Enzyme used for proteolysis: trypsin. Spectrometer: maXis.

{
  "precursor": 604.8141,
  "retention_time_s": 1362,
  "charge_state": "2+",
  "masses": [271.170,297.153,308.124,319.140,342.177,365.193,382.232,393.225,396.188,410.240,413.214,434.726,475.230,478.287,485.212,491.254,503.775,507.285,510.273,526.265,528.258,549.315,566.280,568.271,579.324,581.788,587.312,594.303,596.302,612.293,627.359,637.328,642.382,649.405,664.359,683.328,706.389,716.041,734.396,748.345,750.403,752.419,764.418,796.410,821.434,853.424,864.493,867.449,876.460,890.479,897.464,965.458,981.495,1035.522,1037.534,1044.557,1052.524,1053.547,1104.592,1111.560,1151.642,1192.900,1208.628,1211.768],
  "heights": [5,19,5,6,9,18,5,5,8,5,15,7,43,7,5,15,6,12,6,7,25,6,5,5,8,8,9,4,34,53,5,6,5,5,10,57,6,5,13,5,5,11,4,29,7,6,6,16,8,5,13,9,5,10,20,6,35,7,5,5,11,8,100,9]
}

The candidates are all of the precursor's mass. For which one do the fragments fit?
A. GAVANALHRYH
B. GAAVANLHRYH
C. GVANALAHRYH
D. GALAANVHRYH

C. Matched fragment ions of the b and y series: 9 for A, 5 for B, 13 for C and 6 for D.

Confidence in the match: fairly high, 90%
Peak assignments: y2 (319.14), b4 (342.18), b5-NH3 (396.19), b5 (413.21), y3 (475.23), int LAHR (478.29), y8++ (491.25), int AHRY (528.26), b7-H2O (579.32), precursor-NH3++ (596.30), y4 (612.29), y5 (683.33), a8 (706.39), b8 (734.40), y6 (796.41), y7 (867.45), b9 (890.48), y8 (981.50), y9-NH3 (1035.52), y9 (1052.52), b10 (1053.55)